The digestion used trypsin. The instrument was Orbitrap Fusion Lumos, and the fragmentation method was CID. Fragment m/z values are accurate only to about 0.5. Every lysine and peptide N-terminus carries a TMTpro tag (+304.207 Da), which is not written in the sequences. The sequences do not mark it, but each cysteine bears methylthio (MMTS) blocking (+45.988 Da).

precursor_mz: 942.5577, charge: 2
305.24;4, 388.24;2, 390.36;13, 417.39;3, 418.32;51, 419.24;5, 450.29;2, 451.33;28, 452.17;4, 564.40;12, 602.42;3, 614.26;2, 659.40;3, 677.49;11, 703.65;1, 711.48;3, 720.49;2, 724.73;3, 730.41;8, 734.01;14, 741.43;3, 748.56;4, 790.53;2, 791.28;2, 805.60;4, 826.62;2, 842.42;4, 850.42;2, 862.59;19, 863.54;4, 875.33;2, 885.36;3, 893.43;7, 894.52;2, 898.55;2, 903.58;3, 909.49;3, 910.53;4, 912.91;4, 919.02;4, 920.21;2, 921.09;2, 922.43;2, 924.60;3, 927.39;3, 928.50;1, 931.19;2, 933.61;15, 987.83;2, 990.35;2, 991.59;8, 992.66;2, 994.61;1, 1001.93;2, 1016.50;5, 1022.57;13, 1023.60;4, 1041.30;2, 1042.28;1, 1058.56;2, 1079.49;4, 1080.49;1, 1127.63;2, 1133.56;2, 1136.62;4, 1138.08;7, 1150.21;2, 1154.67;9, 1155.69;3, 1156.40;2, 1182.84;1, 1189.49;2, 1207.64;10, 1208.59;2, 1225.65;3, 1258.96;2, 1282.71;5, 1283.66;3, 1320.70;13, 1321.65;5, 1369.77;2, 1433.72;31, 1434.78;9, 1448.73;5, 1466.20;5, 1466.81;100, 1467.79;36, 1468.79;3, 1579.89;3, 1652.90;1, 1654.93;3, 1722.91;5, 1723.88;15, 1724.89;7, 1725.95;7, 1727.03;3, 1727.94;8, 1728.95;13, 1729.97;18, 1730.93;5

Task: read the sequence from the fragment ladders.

The precursor ion at m/z 942.5577 carries charge 2+, so its neutral mass is 1883.101 Da.

With water plus a proton (19.018) as the starting point, the y ladder from the C-terminus reads:
y1 451.33: +432.31 = K(+304.21)
y2 564.40: +113.07 = L/I
y3 677.49: +113.09 = L/I
y4 748.56: +71.07 = A
y5 805.60: +57.04 = G
y6 862.59: +56.99 = G
y7 991.59: +129.00 = E
y8 1154.67: +163.08 = Y
y9 1225.65: +70.98 = A
y10 1282.71: +57.06 = G
y11 1369.77: +87.06 = S
y12 1466.81: +97.04 = P
End of the y ladder to MH+: 417.30 = L/I with the terminal +304.21

The b-ion series, read from the N-terminus, with a start of 1.007 (one proton):
b1 418.32: +417.31 = L/I with the terminal +304.21
b3 602.42: +184.10 = possibly A + L/I, or P + S
b4 659.40: +56.98 = G
b5 730.41: +71.01 = A
b6 893.43: +163.02 = Y
b7 1022.57: +129.14 = E
b8 1079.49: +56.92 = G
b? 1207.64: +128.15 = possibly Q, or A + G
b? 1320.70: +113.06 = L/I
b? 1433.72: +113.02 = L/I
Delta mass, final b ion to full peptide (MH+ minus water): 432.38 = K(+304.21)

LPSGAYEGGALIK is the matched peptide, and its calculated mass is 1883.101 Da. Caveat: nothing in these steps tells L from I.

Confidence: very strong
Marked peaks: a1 = 390.36; b1 = 418.32; b1 iso1 = 419.24; y1 = 451.33; y1 iso1 = 452.17; y2 = 564.40; b3 = 602.42; b4 = 659.40; y3 = 677.49; b5 = 730.41; y12++ = 734.01; y4 = 748.56; y5 = 805.60; y6 = 862.59; y6 iso1 = 863.54; b6 = 893.43; b6 iso1 = 894.52; parent-H2O++ = 933.61; y7 = 991.59; y7 iso1 = 992.66; b7 = 1022.57; b7 iso1 = 1023.60; b8 = 1079.49; b8 iso1 = 1080.49; y8 = 1154.67; y8 iso1 = 1155.69; b10 = 1207.64; y9 = 1225.65; y10 = 1282.71; y10 iso1 = 1283.66; b11 = 1320.70; b11 iso1 = 1321.65; y11 = 1369.77; b12 = 1433.72; b12 iso1 = 1434.78; y12-H2O = 1448.73; y12 = 1466.81; y12 iso1 = 1467.79